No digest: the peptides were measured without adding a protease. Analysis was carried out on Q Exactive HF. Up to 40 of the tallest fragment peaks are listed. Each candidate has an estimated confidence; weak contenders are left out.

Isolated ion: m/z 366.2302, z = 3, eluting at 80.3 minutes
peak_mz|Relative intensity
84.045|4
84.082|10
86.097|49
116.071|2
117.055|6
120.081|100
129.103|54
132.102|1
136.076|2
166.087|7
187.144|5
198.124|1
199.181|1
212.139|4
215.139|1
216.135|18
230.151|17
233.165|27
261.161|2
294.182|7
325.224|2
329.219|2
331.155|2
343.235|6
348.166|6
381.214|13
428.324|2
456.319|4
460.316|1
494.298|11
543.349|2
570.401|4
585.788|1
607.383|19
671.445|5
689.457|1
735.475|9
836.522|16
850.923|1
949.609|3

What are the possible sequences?
1) FITKIISKF | very strong

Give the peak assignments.
166.087 -> y1, 294.182 -> y2, 381.214 -> y3, 494.298 -> y4, 607.383 -> y5, 735.475 -> y6, 836.522 -> y7, 949.609 -> y8, 261.161 -> b2, 233.165 -> a2, 187.144 -> int(IT-CO), 198.124 -> int(SK-H2O), 212.139 -> int(TK-H2O), 215.139 -> int(IT), 216.135 -> int(SK), 230.151 -> int(TK), 325.224 -> int(ITK-H2O), 329.219 -> int(ISK), 343.235 -> int(ITK), 456.319 -> int(ITKI), 84.082 -> imm(K-NH3), 86.097 -> imm(L/I), 120.081 -> imm(F)

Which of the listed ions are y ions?
y1, y2, y3, y4, y5, y6, y7 and y8.